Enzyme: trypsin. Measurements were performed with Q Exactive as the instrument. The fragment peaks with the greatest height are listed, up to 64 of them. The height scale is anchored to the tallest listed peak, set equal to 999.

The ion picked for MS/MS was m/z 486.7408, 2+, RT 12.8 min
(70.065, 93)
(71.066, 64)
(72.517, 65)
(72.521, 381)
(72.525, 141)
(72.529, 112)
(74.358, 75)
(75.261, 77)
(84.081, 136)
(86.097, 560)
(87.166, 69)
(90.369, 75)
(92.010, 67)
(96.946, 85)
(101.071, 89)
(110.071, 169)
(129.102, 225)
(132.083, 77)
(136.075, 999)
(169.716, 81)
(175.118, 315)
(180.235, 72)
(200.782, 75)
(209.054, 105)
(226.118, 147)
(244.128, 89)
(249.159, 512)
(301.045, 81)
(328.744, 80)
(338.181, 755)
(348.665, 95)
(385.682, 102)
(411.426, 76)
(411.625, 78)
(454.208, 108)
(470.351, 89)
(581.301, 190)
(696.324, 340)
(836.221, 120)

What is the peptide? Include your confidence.
YIDKDYR
How sure: almost certain

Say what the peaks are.
84.08 -> imm K-NH3 | 86.10 -> imm L/I | 136.08 -> imm Y | 175.12 -> y1 | 244.13 -> internal DK | 249.16 -> a2 | 338.18 -> y2 | 348.67 -> y5(2+) | 581.30 -> y4 | 696.32 -> y5

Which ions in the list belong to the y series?
y1, y2, y4 and y5.

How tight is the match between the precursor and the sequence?
The mass error is -4.3 ppm, as the calculated m/z is 486.7429.

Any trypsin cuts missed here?
missed=1; after K4.

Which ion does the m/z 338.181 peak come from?
m/z 338.181 = y2; the last 2 residues (YR), charge 1+.